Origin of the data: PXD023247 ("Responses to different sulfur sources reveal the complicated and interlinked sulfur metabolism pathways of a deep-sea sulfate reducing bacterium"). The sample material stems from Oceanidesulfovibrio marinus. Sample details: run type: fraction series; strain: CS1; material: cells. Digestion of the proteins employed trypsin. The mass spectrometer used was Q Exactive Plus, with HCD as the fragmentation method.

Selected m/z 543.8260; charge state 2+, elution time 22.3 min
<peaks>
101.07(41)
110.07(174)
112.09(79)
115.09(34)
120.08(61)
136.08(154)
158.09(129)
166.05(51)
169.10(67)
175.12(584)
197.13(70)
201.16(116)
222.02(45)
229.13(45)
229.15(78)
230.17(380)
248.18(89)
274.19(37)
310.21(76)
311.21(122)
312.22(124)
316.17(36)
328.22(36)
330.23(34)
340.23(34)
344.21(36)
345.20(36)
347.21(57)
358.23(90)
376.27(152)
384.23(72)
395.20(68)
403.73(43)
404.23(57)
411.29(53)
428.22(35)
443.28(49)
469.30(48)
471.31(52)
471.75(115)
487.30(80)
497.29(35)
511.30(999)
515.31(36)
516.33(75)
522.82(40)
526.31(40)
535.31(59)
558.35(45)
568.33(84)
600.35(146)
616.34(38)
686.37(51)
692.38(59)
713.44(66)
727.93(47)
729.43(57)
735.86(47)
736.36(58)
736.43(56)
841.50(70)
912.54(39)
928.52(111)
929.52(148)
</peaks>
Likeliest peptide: [TMT6plex]-QLELQAR [almost certain, 99%]
Modified residues: a TMT 6/10/11-plex tag on the N-terminus | Elemental formula: C44[13C]4H84N13[15N]O14 | Calculated mass: 1085.6396 Da | Precursor error: -2.0 ppm | Backbone bonds with an ion: 6 of 6 | Measured neutral mass: 1085.637 Da | Termini: one end was not made by the enzyme | Residues the ladder does not order: none
Peaks accounted for: 175.12 is y1, 230.17 is whole tag, 600.35 is b3, 158.09 is y1-NH3, 358.23 is b1, 487.30 is y4, 112.09 is immonium R-NH3, 841.50 is b5, 713.44 is b4, 535.31 is parent-NH3++, 729.43 is y6, 471.31 is b2, 229.13 is y2-NH3, 101.07 is immonium Q, 616.34 is y5, 330.23 is a1